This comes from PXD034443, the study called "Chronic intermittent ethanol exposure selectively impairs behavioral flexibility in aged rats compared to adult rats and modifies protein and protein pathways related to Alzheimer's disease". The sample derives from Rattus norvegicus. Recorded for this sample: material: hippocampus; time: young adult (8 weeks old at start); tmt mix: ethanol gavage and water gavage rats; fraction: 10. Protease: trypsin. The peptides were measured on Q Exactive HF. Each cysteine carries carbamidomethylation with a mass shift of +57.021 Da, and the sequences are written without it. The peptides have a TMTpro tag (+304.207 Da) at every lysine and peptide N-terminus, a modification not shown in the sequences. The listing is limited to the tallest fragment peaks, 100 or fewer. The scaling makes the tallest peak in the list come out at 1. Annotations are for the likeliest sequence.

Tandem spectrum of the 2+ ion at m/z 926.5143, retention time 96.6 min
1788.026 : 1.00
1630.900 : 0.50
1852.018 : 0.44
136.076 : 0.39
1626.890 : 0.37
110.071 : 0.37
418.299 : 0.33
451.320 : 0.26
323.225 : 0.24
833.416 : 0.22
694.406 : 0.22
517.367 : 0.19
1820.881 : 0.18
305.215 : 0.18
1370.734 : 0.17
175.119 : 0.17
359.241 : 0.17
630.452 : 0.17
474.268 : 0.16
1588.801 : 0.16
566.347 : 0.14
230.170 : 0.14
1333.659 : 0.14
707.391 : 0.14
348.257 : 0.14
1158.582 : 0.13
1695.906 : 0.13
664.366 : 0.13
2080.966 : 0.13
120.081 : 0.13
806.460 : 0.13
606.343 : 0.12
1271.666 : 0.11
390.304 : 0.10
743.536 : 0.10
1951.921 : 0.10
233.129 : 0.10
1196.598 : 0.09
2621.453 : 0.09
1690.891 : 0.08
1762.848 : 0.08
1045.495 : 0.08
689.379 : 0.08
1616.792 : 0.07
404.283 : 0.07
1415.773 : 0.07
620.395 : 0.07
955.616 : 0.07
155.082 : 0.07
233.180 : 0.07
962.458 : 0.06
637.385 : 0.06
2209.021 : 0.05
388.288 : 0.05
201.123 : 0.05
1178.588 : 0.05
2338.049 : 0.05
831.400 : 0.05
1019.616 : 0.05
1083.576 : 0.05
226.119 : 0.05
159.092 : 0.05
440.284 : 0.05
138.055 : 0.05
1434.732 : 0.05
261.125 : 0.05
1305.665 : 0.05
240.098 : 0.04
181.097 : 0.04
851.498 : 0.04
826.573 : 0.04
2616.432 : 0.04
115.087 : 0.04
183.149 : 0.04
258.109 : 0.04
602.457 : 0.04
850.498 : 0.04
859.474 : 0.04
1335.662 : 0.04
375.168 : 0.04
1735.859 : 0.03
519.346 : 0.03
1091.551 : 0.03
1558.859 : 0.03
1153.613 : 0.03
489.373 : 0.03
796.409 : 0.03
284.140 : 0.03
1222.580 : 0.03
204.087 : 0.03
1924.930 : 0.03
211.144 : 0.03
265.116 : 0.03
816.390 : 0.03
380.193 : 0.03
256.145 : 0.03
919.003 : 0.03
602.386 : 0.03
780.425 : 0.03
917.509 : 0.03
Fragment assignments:
175.119	y1 +R
359.241	y3 +AL
474.268	y4 +D
833.416	y7 +PFD
962.458	y8 +E
1222.580	y10 +LM[+15.9949]
1335.662	y11 +I
1434.732	y12 +V
418.299	b1 +L
517.367	b2 +V
630.452	b3 +I
743.536	b4 +L
1019.616	b6 +M[+15.9949]E
816.390	y7-NH3
1045.495	y9-CH4SO
1158.582	y10-CH4SO
1271.666	y11-CH4SO
1370.734	y12-CH4SO
826.573	b5-CH4SO
955.616	b6-CH4SO
390.304	a1
489.373	a2
602.457	a3
917.509	precursor-H2O++
1852.018	precursor
120.081	imm(F)
305.215	whole tag
Best hit: LVILM[+15.9949]EPFDDALR (firm)
Monoisotopic mass: 1851.0137 Da
Mass error: +0.2 ppm
Cleavages seen: 9 of 12
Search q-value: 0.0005
Species: Rattus norvegicus
Residues the ladder does not order: P7-D9, A11-L12